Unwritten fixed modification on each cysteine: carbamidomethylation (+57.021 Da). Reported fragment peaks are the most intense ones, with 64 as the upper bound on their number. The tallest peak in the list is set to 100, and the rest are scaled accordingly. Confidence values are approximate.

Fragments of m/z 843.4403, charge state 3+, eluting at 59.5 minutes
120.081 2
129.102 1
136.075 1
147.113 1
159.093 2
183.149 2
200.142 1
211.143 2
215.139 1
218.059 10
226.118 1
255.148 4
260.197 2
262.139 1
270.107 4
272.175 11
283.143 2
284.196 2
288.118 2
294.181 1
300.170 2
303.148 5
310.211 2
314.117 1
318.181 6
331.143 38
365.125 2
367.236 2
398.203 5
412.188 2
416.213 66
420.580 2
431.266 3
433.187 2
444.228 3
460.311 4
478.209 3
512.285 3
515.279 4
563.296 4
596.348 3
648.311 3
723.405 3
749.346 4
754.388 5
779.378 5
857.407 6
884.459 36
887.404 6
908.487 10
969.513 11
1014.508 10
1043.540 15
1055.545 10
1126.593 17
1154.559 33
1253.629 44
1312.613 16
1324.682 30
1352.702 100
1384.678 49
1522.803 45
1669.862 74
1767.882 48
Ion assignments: 147.11: y1 | 262.14: y2 | 416.21: y4 | 515.28: y5 | 1014.51: y9 | 779.38: y14++ | 1767.88: y16 | 884.46: y16++ | 969.51: y18++ | 218.06: b2 | 331.14: b3 | 444.23: b4 | 648.31: b6 | 129.10: y1-H2O | 398.20: y4-H2O | 596.35: y6-H2O | 303.15: a3 | 270.11: PGD internal | 284.20: GLL internal | 310.21: PIV internal | 318.18: LFG internal | 431.27: GLLF internal | 120.08: imm. F
Top hit: CGLLFGLPIVLDTDREDVVPGDK 99%
Formula: C112H182N28O36S
Bond coverage: 12 of 22
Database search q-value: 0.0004
From protein: sulfate adenylyltransferase (PPAR00522_LOCUS951, A0A7S0UMV0)
Measured neutral mass: 2527.299 Da

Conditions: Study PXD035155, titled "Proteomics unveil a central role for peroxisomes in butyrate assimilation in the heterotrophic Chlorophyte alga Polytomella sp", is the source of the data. Sample: Polytomella sp. SAG 198.80. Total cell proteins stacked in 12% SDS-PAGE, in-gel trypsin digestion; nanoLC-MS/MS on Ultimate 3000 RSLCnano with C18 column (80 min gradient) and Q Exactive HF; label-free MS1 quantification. Sample conditions: strain: SAG 198.80; material: cells; medium: HAP medium with acetate (1 gC/L); time: exponential growth phase. Digested with trypsin. Mass spectrometer used: Q Exactive HF.